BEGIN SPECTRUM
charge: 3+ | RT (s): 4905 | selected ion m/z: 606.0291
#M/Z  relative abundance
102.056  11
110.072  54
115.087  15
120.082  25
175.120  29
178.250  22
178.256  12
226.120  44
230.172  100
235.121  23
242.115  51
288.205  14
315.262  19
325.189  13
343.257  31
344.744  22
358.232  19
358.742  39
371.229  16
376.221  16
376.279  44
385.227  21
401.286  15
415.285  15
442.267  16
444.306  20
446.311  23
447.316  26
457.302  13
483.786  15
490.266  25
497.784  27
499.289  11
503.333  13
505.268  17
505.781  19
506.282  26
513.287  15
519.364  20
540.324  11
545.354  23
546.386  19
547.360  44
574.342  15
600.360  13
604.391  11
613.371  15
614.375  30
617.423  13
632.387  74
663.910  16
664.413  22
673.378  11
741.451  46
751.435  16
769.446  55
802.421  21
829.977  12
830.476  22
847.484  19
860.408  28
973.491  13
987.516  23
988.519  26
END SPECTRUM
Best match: (tmt)-K(tmt)ELPTLADVSER, 90%
Molecular formula: C74[13C]8H140N18[15N]2O25 | Monoisotopic mass: 1815.0508 Da | Share of listed intensity explained: 20% | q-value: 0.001 | Order not fixed by the main ion series: K1-E2, P4-D8, V9-E11
Labelled peaks:
102.056 imm E
175.120 y1
230.172 intact tag
358.742 b2++
415.285 b3++
490.266 y4
663.910 b8++
664.413 b8++ M+1
987.516 y9
988.519 y9 M+1

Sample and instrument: This one is from Desulfitobacterium hafniense DCB-2. Proteins were subjected to digestion with trypsin. The peptide ions were fragmented by HCD; the mass spectrometer was Orbitrap Fusion Lumos.